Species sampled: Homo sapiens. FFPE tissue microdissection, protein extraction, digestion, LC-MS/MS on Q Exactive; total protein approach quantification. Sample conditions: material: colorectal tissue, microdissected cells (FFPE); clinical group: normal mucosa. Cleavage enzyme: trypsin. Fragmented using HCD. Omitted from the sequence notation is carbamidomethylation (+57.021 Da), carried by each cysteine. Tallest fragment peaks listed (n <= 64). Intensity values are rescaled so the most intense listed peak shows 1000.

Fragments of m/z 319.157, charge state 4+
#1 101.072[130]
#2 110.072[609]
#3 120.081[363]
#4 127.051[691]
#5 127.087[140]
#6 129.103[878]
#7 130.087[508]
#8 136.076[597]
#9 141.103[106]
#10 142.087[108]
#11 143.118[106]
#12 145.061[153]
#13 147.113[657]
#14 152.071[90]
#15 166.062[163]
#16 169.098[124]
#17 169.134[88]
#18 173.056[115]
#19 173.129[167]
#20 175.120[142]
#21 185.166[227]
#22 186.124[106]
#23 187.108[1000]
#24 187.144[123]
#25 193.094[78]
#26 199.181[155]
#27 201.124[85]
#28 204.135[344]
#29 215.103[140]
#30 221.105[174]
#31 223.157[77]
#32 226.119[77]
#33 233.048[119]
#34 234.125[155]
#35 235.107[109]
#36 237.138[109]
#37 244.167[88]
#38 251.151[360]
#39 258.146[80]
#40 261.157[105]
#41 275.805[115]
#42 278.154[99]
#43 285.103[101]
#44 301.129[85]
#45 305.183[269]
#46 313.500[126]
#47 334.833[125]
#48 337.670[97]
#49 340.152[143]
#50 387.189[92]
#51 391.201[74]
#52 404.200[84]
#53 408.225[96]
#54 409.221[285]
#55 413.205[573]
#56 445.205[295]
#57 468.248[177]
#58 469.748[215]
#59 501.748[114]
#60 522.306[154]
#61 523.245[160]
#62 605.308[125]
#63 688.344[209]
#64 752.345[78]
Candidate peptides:
#1 GDVLHM(+15.99)HYTGK, probability 99%
Calculated monoisotopic mass: 1272.5921 Da | Intensity explained: 53% | Protein: Peptidyl-prolyl cis-trans isomerase FKBP2 (FKBP2, P26885) | Taxon: Homo sapiens | Measured neutral mass: 1272.599 Da | Order taken from the database: G1-D2
Peaks accounted for:
mz,ion
110.072,H immonium
129.103,y(1)-H2O
130.087,y(1)-NH3
136.076,Y immonium
145.061,a(2)
147.113,y(1)
173.056,b(2)
186.124,y(2)-H2O
187.108,y(2)-NH3
204.135,y(2)
305.183,y(3)
334.833,y(8)+++
413.205,y(7)-CH4SO++
445.205,y(7)++
468.248,y(4)
469.748,y(8)-CH4SO++
501.748,y(8)++
605.308,y(5)
688.344,y(6)-CH4SO
752.345,y(6)